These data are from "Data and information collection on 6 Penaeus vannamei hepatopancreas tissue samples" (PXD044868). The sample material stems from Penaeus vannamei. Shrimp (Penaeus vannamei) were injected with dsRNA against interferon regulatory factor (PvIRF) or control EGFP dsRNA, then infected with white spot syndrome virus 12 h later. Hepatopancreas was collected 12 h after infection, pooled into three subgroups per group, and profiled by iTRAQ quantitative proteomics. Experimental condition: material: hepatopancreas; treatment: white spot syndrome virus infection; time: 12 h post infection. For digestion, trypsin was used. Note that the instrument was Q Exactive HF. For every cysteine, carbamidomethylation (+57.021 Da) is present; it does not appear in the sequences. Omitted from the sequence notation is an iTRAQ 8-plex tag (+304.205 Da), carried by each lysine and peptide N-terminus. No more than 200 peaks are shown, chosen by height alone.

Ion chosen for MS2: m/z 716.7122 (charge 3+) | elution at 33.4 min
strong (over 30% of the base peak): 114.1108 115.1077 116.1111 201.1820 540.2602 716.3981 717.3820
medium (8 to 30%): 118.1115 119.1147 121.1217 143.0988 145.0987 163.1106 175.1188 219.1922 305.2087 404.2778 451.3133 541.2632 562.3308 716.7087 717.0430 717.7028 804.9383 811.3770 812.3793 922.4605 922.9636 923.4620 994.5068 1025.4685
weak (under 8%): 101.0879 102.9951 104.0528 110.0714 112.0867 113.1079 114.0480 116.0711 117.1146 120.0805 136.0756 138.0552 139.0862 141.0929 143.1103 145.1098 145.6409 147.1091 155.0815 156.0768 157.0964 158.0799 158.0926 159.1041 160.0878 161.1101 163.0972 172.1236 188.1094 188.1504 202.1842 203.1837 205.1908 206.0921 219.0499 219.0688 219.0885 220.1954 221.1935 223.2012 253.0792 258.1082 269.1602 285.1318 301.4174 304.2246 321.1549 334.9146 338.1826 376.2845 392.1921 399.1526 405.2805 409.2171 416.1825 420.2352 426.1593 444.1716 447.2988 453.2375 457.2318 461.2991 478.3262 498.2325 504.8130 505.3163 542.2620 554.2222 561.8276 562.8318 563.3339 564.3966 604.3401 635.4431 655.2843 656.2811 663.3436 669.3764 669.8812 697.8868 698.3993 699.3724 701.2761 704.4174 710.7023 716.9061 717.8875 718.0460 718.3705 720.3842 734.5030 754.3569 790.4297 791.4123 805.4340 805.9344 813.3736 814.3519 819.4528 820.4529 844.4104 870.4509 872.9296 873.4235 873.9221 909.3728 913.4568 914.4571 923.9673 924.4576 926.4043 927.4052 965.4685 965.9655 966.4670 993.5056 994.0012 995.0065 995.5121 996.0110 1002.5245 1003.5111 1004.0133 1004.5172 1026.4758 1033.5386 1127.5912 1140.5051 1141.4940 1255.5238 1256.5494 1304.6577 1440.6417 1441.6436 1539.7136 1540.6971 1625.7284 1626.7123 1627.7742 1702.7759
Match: VGKDDVDGVDMAYR
Chance of being right: 99%
Intensity explained: 58%
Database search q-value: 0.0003
Neutral mass: 2147.115 Da
Order not fixed by the main ion series: none
Assigned peaks: [(116.1111, "reporter"), (115.1077, "reporter"), (114.1108, "reporter"), (717.3820, "p+++ M+2"), (540.2602, "y4"), (811.3770, "y7"), (717.0430, "p+++ M+1"), (716.7087, "p+++"), (404.2778, "b1"), (175.1188, "y1"), (562.3308, "b5++"), (119.1147, "reporter"), (118.1115, "reporter"), (812.3793, "y7 M+1"), (121.1217, "reporter"), (1025.4685, "y9"), (804.9383, "b10++"), (541.2632, "y4 M+1"), (669.3764, "b7++"), (136.0756, "Imm-Y"), (504.8130, "b4++"), (1140.5051, "y10"), (873.4235, "y13++ M+1"), (926.4043, "y8"), (872.9296, "y13++"), (805.4340, "b10++ M+1"), (1026.4758, "y9 M+1"), (321.1549, "y2-NH3"), (655.2843, "y5"), (562.8318, "b5++ M+1"), (669.8812, "b7++ M+1"), (461.2991, "b2"), (1255.5238, "y11"), (117.1146, "reporter"), (376.2845, "a1"), (542.2620, "y4 M+2"), (505.3163, "b4++ M+1"), (409.2171, "y3"), (158.0926, "y1-NH3"), (710.7023, "p-H2O+++"), (873.9221, "y13++ M+2"), (338.1826, "y2"), (405.2805, "b1 M+1"), (927.4052, "y8 M+1"), (697.8868, "b8++"), (720.3842, "internal-GKDD"), (870.4509, "b11++"), (104.0528, "Imm-M"), (844.4104, "y12++"), (754.3569, "y6"), (112.0867, "Imm-R-NH3"), (563.3339, "b5++ M+2"), (447.2988, "b3++"), (909.3728, "y8-NH3"), (805.9344, "b10++ M+2"), (392.1921, "y3-NH3"), (113.1079, "reporter")]